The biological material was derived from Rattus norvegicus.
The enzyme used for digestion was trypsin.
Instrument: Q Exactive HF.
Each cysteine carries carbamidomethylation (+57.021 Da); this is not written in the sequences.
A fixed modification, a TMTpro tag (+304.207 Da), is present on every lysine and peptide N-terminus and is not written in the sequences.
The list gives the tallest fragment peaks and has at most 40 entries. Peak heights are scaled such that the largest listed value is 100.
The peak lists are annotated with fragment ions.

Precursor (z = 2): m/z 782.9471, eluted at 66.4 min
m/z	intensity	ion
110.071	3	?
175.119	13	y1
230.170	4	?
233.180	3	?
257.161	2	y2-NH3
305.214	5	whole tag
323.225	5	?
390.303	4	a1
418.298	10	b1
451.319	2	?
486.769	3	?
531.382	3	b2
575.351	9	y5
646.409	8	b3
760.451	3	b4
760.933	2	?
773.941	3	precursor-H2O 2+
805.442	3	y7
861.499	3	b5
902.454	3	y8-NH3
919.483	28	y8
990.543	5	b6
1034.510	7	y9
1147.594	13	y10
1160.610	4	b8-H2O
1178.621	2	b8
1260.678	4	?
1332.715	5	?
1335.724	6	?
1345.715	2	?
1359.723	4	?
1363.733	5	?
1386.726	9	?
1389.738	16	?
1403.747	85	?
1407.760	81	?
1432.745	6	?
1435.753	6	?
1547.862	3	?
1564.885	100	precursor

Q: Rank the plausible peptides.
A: LLDNTESTLVR
Certainty: confident
Close rivals: none

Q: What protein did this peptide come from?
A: Laminin subunit alpha-5 (Lama5, F1MAN8), residues 2265 to 2275.

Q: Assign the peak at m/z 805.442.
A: Identity of m/z 805.442: y7 - the last 7 residues (TESTLVR), charge 1+.

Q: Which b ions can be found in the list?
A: b1, b2, b3, b4, b5, b6 and b8.